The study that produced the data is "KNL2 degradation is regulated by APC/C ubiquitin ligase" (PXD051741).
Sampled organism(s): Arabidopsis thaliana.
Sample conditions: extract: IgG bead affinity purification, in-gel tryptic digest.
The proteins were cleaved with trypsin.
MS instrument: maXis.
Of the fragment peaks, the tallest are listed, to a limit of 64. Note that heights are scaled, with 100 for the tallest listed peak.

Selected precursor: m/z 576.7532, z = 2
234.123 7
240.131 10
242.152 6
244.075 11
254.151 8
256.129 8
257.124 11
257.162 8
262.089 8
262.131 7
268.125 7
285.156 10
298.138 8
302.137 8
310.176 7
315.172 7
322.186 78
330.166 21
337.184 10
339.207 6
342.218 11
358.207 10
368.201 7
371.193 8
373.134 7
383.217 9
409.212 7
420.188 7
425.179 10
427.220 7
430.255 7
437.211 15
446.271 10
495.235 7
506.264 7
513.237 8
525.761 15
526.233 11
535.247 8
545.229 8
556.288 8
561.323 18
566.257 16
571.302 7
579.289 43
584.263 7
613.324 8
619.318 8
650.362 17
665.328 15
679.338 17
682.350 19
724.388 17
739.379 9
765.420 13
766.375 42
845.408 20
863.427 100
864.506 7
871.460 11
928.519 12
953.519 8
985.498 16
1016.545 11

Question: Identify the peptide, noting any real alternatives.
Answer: EC(+57.02)PSLEDFR (confidence 99%)

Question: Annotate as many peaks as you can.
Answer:
y7	863.427
y2	322.186
y6	766.375
SLE internal	330.166
y7-H2O	845.408
y5	679.338
y4	566.257
y3	437.211
a2	262.089
y3-NH3	420.188
PSLE internal	427.220